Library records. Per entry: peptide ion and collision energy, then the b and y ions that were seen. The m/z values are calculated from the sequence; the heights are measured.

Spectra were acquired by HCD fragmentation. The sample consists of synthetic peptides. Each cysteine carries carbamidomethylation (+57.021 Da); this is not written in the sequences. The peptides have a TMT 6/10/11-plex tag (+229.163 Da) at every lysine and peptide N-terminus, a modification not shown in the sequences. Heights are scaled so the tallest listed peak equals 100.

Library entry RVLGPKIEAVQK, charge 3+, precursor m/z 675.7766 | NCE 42
376.2757 63 y1
386.2713 41 b1
402.2448 2 y5++
485.3397 7 b2
504.3343 43 y2
555.3816 27 b6++
598.4238 17 b3
603.4027 23 y3
611.9236 8 b7++
655.4453 6 b4
674.4398 26 y4
676.4449 100 b8++
685.9422 9 y8++
711.9635 22 b9++
714.4529 10 y9++
752.4980 8 b5
761.4977 14 b10++
770.9950 10 y10++
803.4824 21 y5
820.5292 7 y11++
825.5270 13 b11++
916.5665 10 y6
1521.9882 3 b10
1640.0511 3 y11

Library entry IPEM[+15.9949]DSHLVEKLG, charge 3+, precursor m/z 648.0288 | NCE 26
343.2543 33 b1
528.2551 100 b7++
556.3373 67 y8++
584.7971 67 b8++
675.4238 67 y4
774.4922 100 y5
887.5764 33 y6

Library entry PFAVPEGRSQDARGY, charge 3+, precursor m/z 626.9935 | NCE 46
182.0812 23 y1
239.1026 16 y2
327.2230 4 b1
355.1668 2 y6++
395.2037 8 y3
466.2408 100 y4
474.2914 72 b2
505.2441 10 y9++
542.3110 1 b8++
545.3285 89 b3
581.2678 6 y5
618.2918 3 y11++
644.3969 25 b4
707.3698 8 b11++
709.3264 3 y6
796.3584 9 y7
870.4922 2 b6
952.4595 2 y8
1009.4810 1 y9
1235.5763 1 y11

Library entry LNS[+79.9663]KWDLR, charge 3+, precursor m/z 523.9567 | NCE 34
175.1190 13 y1
288.2030 100 y2
343.2543 6 b1
403.2299 2 y3
457.2972 2 b2
473.7872 4 y5++
589.3093 1 y4
641.8335 29 b6++
698.3755 2 b7++

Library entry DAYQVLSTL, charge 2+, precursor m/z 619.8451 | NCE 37
132.1019 7 y1
233.1496 18 y2
320.1816 2 y3
345.1971 4 b1
416.2343 20 b2
579.2976 42 b3
707.3562 100 b4
806.4246 55 b5
919.5087 9 b6
1006.5406 2 b7